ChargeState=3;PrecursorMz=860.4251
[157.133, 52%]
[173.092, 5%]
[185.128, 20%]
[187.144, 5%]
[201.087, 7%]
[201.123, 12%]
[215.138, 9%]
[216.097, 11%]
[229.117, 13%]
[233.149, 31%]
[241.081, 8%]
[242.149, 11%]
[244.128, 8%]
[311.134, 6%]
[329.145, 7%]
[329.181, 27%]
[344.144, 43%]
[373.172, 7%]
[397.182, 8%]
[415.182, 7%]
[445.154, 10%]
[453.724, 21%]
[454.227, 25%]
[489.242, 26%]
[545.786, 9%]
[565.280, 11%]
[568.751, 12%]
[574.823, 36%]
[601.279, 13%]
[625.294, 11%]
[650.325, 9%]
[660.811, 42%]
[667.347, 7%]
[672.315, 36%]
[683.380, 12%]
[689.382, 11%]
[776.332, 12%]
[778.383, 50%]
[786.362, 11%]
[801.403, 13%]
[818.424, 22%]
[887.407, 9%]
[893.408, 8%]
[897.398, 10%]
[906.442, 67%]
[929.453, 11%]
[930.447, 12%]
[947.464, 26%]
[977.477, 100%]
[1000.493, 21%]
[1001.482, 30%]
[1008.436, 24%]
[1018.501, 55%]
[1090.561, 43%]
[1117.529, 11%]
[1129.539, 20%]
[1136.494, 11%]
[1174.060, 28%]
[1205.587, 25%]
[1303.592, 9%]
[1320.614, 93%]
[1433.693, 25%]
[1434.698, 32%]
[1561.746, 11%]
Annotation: 157.133 -> a2, 173.092 -> EA-CO internal, 185.128 -> b2, 201.087 -> EA internal, 201.123 -> LD-CO internal, 215.138 -> y2-H2O, 216.097 -> NT internal, 229.117 -> LD internal, 233.149 -> y2, 242.149 -> LQ internal, 244.128 -> DK internal, 311.134 -> QEA-H2O internal, 329.145 -> QEA internal, 329.181 -> y3-H2O, 344.144 -> LDD internal, 373.172 -> EDK internal, 415.182 -> ALDD internal, 445.154 -> AEED internal, 453.724 -> b8^2, 489.242 -> b9^2, 545.786 -> b10^2, 650.325 -> b6, 660.811 -> b12^2, 689.382 -> y6, 778.383 -> b7, 801.403 -> y7-NH3, 818.424 -> y7, 906.442 -> b8, 929.453 -> y8-H2O, 930.447 -> y8-NH3, 947.464 -> y8, 977.477 -> b9, 1000.493 -> y9-H2O, 1001.482 -> y9-NH3, 1018.501 -> y9, 1090.561 -> b10, 1129.539 -> y10-NH3, 1174.060 -> b21^2, 1205.587 -> b11, 1303.592 -> b12-NH3, 1320.614 -> b12, 1433.693 -> b13, 1434.698 -> b13+i, 1561.746 -> b14
ID: ALQEAHQQALDDLQAEEDKVNTL (firm)
PTMs: none; Matched intensity: 80%; Observed mass: 2578.253 Da; Cleavage: one end was not made by the enzyme; Order taken from the database: A1-L2, Q3-H6, D18-N21, T22-L23

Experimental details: This one is from Mus musculus. Sample conditions: material: soleus muscle fiber sarcoplasm, laser-microdissected; extract: tryptic digest. Enzymatic digestion was performed using trypsin. Spectra were acquired on Q Exactive.